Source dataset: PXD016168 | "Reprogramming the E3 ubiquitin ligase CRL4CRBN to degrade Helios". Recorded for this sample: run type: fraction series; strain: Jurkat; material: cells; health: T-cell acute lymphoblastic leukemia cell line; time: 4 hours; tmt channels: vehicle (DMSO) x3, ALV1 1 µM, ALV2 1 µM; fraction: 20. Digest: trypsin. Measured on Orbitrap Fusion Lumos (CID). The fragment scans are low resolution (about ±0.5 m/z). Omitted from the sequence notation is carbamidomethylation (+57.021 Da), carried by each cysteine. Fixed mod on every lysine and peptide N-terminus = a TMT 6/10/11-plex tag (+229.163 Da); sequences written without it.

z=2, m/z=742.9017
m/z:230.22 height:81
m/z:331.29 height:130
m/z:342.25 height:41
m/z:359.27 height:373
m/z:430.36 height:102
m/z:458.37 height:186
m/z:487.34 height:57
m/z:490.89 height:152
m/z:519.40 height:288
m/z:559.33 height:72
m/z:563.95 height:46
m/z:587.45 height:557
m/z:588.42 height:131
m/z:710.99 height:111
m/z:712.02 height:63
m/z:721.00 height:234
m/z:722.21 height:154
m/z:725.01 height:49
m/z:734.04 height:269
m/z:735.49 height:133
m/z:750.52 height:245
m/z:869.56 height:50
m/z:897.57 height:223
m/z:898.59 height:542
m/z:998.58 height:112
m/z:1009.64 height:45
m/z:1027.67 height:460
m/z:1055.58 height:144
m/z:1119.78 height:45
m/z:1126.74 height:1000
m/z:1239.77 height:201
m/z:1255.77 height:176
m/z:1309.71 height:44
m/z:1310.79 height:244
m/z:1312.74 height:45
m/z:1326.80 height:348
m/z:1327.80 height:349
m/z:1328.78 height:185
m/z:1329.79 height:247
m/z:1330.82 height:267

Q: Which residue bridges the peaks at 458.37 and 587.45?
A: The observed gap, 129.08, agrees with the residue mass of glutamate (E), 129.04.

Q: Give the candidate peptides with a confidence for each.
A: EVEYFTGALAR
Posterior probability: 0.99
Runners-up: n/a

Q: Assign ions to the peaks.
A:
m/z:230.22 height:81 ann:unassigned
m/z:331.29 height:130 ann:a1
m/z:342.25 height:41 ann:y3-NH3
m/z:359.27 height:373 ann:b1 or y3
m/z:430.36 height:102 ann:y4 or a2
m/z:458.37 height:186 ann:b2
m/z:487.34 height:57 ann:y5
m/z:490.89 height:152 ann:unassigned
m/z:519.40 height:288 ann:unassigned
m/z:559.33 height:72 ann:a3
m/z:563.95 height:46 ann:y10 2+
m/z:587.45 height:557 ann:b3
m/z:588.42 height:131 ann:y6
m/z:710.99 height:111 ann:unassigned
m/z:712.02 height:63 ann:unassigned
m/z:721.00 height:234 ann:unassigned
m/z:722.21 height:154 ann:unassigned
m/z:725.01 height:49 ann:unassigned
m/z:734.04 height:269 ann:precursor-H2O 2+
m/z:735.49 height:133 ann:y7
m/z:750.52 height:245 ann:b4
m/z:869.56 height:50 ann:a5
m/z:897.57 height:223 ann:b5
m/z:898.59 height:542 ann:y8
m/z:998.58 height:112 ann:b6
m/z:1009.64 height:45 ann:y9-H2O
m/z:1027.67 height:460 ann:y9
m/z:1055.58 height:144 ann:b7
m/z:1119.78 height:45 ann:unassigned
m/z:1126.74 height:1000 ann:y10
m/z:1239.77 height:201 ann:b9
m/z:1255.77 height:176 ann:unassigned
m/z:1309.71 height:44 ann:unassigned
m/z:1310.79 height:244 ann:b10
m/z:1312.74 height:45 ann:unassigned
m/z:1326.80 height:348 ann:unassigned
m/z:1327.80 height:349 ann:unassigned
m/z:1328.78 height:185 ann:unassigned
m/z:1329.79 height:247 ann:unassigned
m/z:1330.82 height:267 ann:unassigned

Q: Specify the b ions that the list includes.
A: b2, b3, b4, b5, b6, b7, b9 and b10.